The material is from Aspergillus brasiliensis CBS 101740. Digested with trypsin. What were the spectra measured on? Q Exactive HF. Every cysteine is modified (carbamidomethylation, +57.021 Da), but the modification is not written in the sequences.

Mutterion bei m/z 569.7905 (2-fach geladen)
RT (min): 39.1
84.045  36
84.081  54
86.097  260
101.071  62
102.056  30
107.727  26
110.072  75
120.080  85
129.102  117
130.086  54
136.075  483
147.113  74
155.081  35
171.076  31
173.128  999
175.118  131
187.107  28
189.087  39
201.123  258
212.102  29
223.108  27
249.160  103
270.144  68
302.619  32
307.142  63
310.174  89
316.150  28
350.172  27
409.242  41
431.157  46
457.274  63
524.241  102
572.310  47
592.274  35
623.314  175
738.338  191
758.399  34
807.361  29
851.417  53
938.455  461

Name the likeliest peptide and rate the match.
TVSIDVGYER
How sure: high, 99%

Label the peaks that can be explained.
175.118 = y1; 524.241 = y4; 623.314 = y5; 738.338 = y6; 851.417 = y7; 938.455 = y8; 201.123 = b2; 270.144 = b3-H2O; 173.128 = a2; 187.107 = int. VS; 316.150 = int. SID; 84.045 = E-H2O immonium; 86.097 = L/I immonium; 102.056 = E immonium; 136.075 = Y immonium

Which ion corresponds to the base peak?
The ion a2 gives the peak at m/z 173.128; it corresponds to the first 2 residues (TV), charge 1+, minus CO.